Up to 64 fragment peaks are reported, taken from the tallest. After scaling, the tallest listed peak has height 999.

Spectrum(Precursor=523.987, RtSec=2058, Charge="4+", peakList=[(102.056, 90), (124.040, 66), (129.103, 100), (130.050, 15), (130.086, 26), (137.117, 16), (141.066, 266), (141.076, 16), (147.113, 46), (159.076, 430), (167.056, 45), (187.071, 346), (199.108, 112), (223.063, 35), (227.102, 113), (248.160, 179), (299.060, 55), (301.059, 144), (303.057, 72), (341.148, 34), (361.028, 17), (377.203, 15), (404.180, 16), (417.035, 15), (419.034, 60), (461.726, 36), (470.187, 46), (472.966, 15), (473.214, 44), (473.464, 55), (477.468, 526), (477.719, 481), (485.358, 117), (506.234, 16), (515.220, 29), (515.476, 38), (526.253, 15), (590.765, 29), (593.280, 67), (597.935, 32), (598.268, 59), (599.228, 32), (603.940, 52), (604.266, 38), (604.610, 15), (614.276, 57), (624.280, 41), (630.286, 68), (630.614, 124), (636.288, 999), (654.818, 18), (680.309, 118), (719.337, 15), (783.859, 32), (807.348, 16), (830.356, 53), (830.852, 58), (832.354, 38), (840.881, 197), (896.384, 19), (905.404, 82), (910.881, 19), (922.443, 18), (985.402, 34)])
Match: GEPENEEKEENKSSEETK - very strong, 99%
Modified residues: none
Elemental formula: C83H133N23O40
Explained intensity: 70%
Bonds covered: 14 of 17
From protein: Heterochromatin protein 1-binding protein 3 (HP1BP3, Q5SSJ5)
Species: Homo sapiens
Neutral mass: 2091.919 Da
Stretches of unproven order: G1-E2, N11-K12, S14-E15
Fragment assignments: 102.056 (imm(E)); 129.103 (y1-H2O); 130.086 (y1-NH3); 147.113 (y1); 159.076 (a2); 187.071 (b2); 199.108 (EP-CO internal); 227.102 (EP internal); 248.160 (y2); 341.148 (PEN internal); 377.203 (y3); 461.726 (y8 2+); 470.187 (EPEN internal); 477.468 (y16 4+); 477.719 (y16 4+ iso1); 526.253 (y9 2+); 590.765 (y10 2+); 593.280 (y5); 599.228 (PENEE internal); 603.940 (y15 3+); 636.288 (y16 3+); 654.818 (y11 2+); 680.309 (y6); 719.337 (y12 2+); 783.859 (y13 2+); 840.881 (y14 2+); 905.404 (y15 2+); 922.443 (y8)

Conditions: The sample was prepared from Homo sapiens. Conditions of this sample: material: prostate tissue, FFPE radical prostatectomy; extract: whole cell protein extract, FASP digest; method: super-SILAC spike-in, SAX fractionation, Q Exactive. The digesting enzyme was trypsin. The data were collected using HCD fragmentation.